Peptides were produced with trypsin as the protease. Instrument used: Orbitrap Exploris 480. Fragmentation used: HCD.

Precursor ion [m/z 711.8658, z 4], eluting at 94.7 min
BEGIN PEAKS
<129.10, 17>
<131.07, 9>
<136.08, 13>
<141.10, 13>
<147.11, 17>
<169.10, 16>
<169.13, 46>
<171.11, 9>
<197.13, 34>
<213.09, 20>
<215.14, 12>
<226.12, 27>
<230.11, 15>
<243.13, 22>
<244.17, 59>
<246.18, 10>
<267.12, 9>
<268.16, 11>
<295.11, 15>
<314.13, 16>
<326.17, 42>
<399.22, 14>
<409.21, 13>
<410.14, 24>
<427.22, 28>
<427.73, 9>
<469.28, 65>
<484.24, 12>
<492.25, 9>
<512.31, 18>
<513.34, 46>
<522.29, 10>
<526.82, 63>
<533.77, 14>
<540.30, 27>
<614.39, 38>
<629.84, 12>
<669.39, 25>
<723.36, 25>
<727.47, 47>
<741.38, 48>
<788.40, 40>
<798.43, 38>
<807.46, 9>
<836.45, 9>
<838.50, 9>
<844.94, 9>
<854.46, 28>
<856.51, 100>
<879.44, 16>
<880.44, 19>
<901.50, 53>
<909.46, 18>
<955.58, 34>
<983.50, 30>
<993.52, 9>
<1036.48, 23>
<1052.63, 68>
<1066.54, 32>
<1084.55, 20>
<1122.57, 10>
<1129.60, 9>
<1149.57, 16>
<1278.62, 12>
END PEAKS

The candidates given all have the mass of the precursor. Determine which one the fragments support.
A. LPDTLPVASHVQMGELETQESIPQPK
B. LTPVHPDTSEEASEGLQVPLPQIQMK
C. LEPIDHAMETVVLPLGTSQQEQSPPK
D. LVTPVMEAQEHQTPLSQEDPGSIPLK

Answer: A (LPDTLPVASHVQMGELETQESIPQPK). Matched b and y ions: 13 for A, 2 for B, 6 for C and 2 for D.

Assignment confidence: 0.99
Fragment ions:
y_1: 147.11
y_2: 244.17
y_4: 469.28
y_6: 669.39
y_7: 798.43
b_3: 326.17
b_4: 427.22
b_5: 540.30
b_8: 807.46
b_12++: 629.84
b_15++: 788.40
b_16++: 844.94
b_17++: 909.46
y_1-H2O: 129.10
b_4-H2O: 409.21
b_5-H2O: 522.29
a_4: 399.22
a_5: 512.31
internal PVA: 268.16
internal PDT: 314.13
internal PVASH: 492.25
Probably co-isolated: APTSPTSVIETPVEITPAVVK/3 at m/z 712.73, with b_2 169.10, y_2 246.18, y_5 513.34, y_6 614.39, y_7 727.47, b_8 741.38, b_9 854.46, y_8 856.51, y_9 955.58, b_10 983.50, y_10 1052.63, b_11 1084.55